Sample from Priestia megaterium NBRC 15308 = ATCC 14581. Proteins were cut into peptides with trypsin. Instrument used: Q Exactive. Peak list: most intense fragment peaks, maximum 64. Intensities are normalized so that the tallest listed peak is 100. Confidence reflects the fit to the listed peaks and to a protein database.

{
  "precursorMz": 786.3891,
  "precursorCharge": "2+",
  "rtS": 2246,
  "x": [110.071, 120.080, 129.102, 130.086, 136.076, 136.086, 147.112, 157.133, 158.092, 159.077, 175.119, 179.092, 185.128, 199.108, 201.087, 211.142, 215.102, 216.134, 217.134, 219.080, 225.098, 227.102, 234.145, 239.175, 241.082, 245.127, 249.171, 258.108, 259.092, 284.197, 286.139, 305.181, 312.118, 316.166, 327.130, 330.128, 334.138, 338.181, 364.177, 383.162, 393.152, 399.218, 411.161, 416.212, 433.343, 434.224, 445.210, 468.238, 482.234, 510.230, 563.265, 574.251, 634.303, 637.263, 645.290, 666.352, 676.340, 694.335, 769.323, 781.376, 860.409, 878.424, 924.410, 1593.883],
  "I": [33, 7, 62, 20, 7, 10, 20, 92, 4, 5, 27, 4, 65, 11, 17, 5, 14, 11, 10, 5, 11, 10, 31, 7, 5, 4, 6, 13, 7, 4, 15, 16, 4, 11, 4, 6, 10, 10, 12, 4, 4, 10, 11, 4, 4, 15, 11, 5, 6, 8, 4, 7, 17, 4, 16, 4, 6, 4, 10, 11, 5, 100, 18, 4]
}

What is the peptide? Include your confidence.
AIVDASHPFAEEASK
Conf.: 0.99

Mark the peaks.
878.424 y8 | 157.133 a2 | 185.128 b2 | 129.102 y1-H2O | 110.071 immonium H | 234.145 y2 | 130.086 y1-NH3 | 147.112 y1 | 201.087 int(AE) | 634.303 y6 | 645.290 int(PFAEEA) | 305.181 y3 | 286.139 int(VDA) | 434.224 y4 | 215.102 int(VD) | 445.210 int(PFAE) | 781.376 y7 | 225.098 int(SH) | 216.134 y2-H2O | 316.166 int(PFA) | 411.161 int(DASH) | 217.134 int(PF-CO) | 120.080 immonium F | 259.092 int(EE) | 574.251 int(PFAEE) | 330.128 int(AEE) | 676.340 b7-H2O | 860.409 y8-H2O | 159.077 int(AS) | 241.082 int(EE-H2O) | 284.197 b3 | 563.265 y5 | 245.127 int(PF) | 416.212 y4-H2O | 312.118 int(AEE-H2O)

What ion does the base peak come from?
Identity of m/z 878.424: y8 - the last 8 residues (PFAEEASK), charge 1+.

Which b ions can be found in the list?
b2 and b3.

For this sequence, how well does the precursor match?
Theory gives m/z 786.3886; the error is then +0.6 ppm.

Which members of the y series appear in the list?
y1, y2, y3, y4, y5, y6, y7 and y8.